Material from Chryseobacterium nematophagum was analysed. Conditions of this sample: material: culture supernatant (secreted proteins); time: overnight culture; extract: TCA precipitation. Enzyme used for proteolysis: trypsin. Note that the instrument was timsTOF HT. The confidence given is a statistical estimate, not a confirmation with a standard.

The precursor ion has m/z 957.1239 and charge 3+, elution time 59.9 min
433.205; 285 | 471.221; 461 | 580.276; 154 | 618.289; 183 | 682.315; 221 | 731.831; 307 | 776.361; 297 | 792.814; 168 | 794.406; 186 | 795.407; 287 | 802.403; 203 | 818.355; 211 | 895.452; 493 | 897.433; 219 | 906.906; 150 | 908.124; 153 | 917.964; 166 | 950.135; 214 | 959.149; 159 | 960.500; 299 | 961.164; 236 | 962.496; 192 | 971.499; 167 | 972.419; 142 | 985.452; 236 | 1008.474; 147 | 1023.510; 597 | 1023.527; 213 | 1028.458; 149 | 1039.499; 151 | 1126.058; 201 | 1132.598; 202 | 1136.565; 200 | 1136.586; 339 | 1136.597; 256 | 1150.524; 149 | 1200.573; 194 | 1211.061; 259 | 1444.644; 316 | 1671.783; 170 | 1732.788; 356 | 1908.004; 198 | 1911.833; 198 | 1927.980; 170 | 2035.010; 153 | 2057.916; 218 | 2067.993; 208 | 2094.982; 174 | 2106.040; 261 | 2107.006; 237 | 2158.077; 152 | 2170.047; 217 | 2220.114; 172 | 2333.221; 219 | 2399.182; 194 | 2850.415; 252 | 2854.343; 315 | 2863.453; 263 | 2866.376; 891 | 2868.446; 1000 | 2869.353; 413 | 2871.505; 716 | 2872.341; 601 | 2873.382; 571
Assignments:
ion	m/z
y4	433.205
y5 +F	580.276
y7 +IT	794.406
y8 +T	895.452
y9 +Q	1023.510
y10 +L	1136.597
b4	471.221
b5 +F	618.289
b7 +SA	776.361
b14-H2O	1444.644
prec	2869.353
Leading candidate: QDNIFSANNSGSNLGDVLQTITFNGDK [90%]
PTMs: none
Monoisotopic mass: 2868.3526 Da
Error: -0.9 ppm
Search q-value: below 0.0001
Precursor neutral mass: 2868.350 Da